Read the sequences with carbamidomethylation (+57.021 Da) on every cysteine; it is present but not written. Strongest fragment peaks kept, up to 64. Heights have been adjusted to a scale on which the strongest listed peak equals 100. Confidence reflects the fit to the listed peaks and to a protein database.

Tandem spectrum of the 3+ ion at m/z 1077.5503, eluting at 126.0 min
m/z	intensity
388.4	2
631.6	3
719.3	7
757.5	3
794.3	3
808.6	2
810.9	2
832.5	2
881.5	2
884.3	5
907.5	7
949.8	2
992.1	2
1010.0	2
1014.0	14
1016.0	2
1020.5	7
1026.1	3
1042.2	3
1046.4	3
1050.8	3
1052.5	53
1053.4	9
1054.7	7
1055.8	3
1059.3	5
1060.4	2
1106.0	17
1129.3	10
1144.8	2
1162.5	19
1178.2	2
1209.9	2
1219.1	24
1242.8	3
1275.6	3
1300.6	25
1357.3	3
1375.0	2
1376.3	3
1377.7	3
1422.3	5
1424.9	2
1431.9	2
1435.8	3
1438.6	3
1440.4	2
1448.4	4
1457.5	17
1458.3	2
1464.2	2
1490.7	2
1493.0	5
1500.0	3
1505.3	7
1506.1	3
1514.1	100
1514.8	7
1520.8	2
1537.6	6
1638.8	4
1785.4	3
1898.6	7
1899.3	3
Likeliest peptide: (carb)-NKDQEVNFQEYVTFLGALALIYNEALKG
Assignment confidence: 70%
Could also be: none
Observed mass: 3229.629 Da
Fragment matches: 1514.1 [b26^2] | 1052.5 [b27^3] | 1300.6 [b22^2] | 1219.1 [b21^2] | 1162.5 [b20^2] | 1106.0 [b19^2] | 1457.5 [b25^2] | 1014.0 [b17^2] | 1129.3 [b9-NH3] | 907.5 [y8] | 1020.5 [y9] | 1505.3 [b26-H2O^2] | 1537.6 [b12] | 884.3 [b14-H2O^2] | 1422.3 [b24^2] | 1638.8 [b13] | 794.3 [y7] | 1438.6 [b11] | 949.8 [b15^2] | 1464.2 [y26-H2O^2]

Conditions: Origin (species): Homo sapiens. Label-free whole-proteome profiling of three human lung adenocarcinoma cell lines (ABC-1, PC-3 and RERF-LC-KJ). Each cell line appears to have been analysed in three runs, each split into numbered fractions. Recorded for this sample: strain: PC-3; material: cells; health: lung adenocarcinoma. Proteins were subjected to digestion with trypsin. Recorded with CID fragmentation (instrument: LTQ Orbitrap). The fragment scans are low resolution (about ±0.5 m/z).